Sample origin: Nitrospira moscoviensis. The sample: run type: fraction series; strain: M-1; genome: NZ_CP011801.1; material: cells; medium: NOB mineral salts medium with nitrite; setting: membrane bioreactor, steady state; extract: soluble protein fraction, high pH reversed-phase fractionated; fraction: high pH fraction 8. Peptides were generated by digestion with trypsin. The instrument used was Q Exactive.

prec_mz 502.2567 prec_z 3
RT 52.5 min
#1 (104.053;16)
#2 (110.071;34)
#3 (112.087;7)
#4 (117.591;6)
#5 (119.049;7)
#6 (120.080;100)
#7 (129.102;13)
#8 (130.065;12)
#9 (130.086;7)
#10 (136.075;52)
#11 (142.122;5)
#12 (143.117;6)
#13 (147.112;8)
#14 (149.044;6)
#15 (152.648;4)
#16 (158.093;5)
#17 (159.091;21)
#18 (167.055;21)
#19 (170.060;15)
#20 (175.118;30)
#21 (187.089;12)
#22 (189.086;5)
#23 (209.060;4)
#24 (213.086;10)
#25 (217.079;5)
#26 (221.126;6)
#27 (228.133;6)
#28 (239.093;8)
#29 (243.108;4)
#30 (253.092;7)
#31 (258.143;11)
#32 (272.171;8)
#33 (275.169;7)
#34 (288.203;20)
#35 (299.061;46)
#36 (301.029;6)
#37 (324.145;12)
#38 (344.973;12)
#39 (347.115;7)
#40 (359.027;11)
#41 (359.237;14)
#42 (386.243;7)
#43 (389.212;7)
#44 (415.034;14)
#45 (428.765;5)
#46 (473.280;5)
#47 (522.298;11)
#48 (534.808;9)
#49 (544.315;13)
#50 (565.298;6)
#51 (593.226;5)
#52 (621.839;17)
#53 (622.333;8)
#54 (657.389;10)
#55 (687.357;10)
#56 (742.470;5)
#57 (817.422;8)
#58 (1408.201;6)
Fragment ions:
175.12	y1 +R
386.24	y6++
565.30	y9++ +END
621.84	y10++ +I
687.36	y11++ +M
158.09	y1-NH3
104.05	immonium M
112.09	immonium R-NH3
Peptide: MMIENDLEVVRR [very likely, 90%]
Calculated monoisotopic mass: 1503.7538 Da
Precursor mass error: -3.6 ppm
Bond coverage: 5 of 11
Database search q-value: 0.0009
Order not fixed by the main ion series: E4-D6, L7-R11